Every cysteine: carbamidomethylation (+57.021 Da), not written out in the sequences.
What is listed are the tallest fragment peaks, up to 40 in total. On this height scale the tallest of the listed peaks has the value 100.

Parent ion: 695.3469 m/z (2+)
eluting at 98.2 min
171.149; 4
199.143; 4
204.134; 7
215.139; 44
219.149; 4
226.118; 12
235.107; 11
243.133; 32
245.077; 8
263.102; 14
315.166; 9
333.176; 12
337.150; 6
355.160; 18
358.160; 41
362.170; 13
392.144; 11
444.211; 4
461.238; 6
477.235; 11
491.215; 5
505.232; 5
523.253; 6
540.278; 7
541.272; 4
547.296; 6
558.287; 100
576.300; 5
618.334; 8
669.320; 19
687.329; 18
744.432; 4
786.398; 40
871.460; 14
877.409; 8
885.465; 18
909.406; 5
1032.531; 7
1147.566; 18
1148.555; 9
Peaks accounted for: y5 (558.287), a2 (215.139), b3 (358.160), y7 (786.398), b2 (243.133), y6-H2O (669.320), int EPQ (355.160), y8 (885.465), y6 (687.329), y10 (1147.566), int DF (263.102), int DFV (362.170), y3 (333.176), int PQ (226.118), a4 (477.235), int DF-CO (235.107), int EDF (392.144), y3-H2O (315.166), int ED (245.077), y5-H2O (540.278), y2 (204.134), y9 (1032.531), y4 (461.238), int EPQ-H2O (337.150), b4 (505.232), int EDFV (491.215), int VV-CO (171.149), int VV (199.143), y4-NH3 (444.211)
Match: LEDFVVEPQEGK [0.99]
Modifications: none; Formula: C62H96N14O22; Cleavages seen: 9 of 11; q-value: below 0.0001; Observed mass: 1388.679 Da; Residues the ladder does not order: L1-E2, G11-K12

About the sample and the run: Sample from Pseudomonas aeruginosa PAO1. Conditions of this sample: material: cells; medium: M9 minimal medium; time: 16 h (mid-log phase). Proteins were cut into peptides with trypsin. Acquisition instrument: Q Exactive.